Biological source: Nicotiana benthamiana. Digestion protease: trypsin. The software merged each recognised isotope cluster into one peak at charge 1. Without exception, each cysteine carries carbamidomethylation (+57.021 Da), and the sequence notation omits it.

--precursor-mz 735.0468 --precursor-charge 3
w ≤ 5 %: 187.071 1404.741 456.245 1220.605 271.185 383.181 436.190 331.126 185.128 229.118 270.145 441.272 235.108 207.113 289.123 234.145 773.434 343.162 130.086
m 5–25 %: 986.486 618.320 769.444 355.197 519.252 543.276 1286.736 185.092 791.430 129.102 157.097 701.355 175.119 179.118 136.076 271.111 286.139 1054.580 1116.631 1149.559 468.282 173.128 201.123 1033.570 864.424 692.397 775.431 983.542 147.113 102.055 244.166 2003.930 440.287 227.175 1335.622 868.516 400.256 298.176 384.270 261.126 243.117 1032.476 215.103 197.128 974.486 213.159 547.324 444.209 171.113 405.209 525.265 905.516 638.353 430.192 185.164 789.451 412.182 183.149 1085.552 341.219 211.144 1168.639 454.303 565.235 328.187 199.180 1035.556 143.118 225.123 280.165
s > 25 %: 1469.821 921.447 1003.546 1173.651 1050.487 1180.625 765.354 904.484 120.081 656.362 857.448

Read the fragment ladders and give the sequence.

The precursor at m/z 735.0468 with charge 3+ has a neutral mass of 2202.119 Da.

In the y series, reading runs from the C-terminus and begins at water plus a proton (19.018):
y1 175.119: +156.101 = R
y3 405.209: +230.090 = a gap (could be E + T, or M + V, in either order)
y4 519.252: +114.043 = N
y5 618.320: +99.068 = V
y6 765.354: +147.034 = M(+15.99)
y7 864.424: +99.070 = V
y8 921.447: +57.023 = G
y9 1050.487: +129.040 = E
y10 1149.559: +99.072 = V
y11 1220.605: +71.046 = A
y12 1335.622: +115.017 = D
From: last y ion; to: whole peptide (MH+); difference: 867.50 = an unread stretch

b series, read from the N-terminus, beginning at a proton (1.007):
b2 201.123: +200.116 = a gap (could be L/I + S, or T + V, in either order)
b? 444.209: +243.086 = a gap (could be D + Q, or E + N, or G + W, in either order)
b? 543.276: +99.067 = V
b? 656.362: +113.086 = L/I
b? 769.444: +113.082 = L/I
b? 868.516: +99.072 = V
b? 983.542: +115.026 = D
b? 1054.580: +71.038 = A

These singly charged ions give only part of the sequence: [200.116 Da][243.086 Da]VLLVDAVEGVM(ox)VN[230.090 Da]R. L stands for leucine or isoleucine, which have the same mass.

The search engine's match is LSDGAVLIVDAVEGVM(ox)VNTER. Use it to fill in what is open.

LS weighs 200.116, for the gap of 200.116.
DGA weighs 243.086, for the gap of 243.086.
TE weighs 230.090, for the gap of 230.090.
Calculated mass 2202.120 Da; observed 2202.119 Da.

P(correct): 99%
Ion assignments: 921.447 -> y8; 1050.487 -> y9; 765.354 -> y6; 656.362 -> b7; 857.448 -> y8-CH4SO; 986.486 -> y9-CH4SO; 618.320 -> y5; 769.444 -> b8; 519.252 -> y4; 543.276 -> b6; 701.355 -> y6-CH4SO; 175.119 -> y1; 286.139 -> int VDA; 1054.580 -> b11; 1149.559 -> y10; 173.128 -> a2; 201.123 -> b2; 864.424 -> y7; 983.542 -> b10; 102.055 -> immonium E; 1335.622 -> y12; 868.516 -> b9; 1032.476 -> y9-H2O; 444.209 -> b5; 405.209 -> y3; 525.265 -> b6-H2O; 638.353 -> b7-H2O; 1085.552 -> y10-CH4SO; 341.219 -> int GAVL; 328.187 -> int IVD; 1220.605 -> y11; 383.181 -> y6++; 331.126 -> int SDGA; 441.272 -> int LIVD; 343.162 -> int DGAV